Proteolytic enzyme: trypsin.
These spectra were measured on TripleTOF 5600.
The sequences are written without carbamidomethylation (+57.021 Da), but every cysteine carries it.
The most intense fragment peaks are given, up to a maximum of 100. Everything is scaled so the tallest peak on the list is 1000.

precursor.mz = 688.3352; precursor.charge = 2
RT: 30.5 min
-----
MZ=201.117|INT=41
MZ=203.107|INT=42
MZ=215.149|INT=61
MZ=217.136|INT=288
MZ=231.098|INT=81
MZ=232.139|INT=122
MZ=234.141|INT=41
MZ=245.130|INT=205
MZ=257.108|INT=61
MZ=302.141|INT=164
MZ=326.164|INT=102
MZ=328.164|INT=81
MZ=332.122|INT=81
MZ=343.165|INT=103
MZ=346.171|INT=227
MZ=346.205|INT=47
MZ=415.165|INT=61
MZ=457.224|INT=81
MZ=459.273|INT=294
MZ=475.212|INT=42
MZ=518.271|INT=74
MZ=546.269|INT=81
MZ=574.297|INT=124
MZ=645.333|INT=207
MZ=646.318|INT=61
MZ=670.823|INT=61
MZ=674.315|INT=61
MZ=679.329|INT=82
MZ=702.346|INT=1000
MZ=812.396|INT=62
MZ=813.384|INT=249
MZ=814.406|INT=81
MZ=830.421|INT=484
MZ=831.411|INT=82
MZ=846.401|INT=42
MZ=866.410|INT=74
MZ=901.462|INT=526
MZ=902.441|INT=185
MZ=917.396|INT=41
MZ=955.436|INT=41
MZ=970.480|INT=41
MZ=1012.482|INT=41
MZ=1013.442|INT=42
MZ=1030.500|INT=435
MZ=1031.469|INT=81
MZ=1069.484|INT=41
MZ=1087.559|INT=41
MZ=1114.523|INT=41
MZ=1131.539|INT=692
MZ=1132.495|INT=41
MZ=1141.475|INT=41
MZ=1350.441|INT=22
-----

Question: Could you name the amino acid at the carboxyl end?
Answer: R (arginine).

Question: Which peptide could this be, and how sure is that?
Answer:
1. MLTEAQGADVQGR: secure, 99%

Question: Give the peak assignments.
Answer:
a2	217.136
internal-TE	231.098
y2	232.139
b2	245.130
b3-H2O	328.164
y7-NH3 2+	343.165
y4	459.273
b5	546.269
y5	574.297
y6	645.333
b6	674.315
precursor-H2O 2+	679.329
y7	702.346
y8-H2O	812.396
y8-NH3	813.384
y8	830.421
y9	901.462
b9	917.396
y10-H2O	1012.482
y10	1030.500
y11-NH3	1114.523
y11	1131.539

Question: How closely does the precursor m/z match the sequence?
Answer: Calculated m/z: 688.3354; error: -0.2 ppm.

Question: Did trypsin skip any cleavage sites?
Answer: No missed sites.

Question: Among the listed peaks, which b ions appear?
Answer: b2, b5, b6 and b9.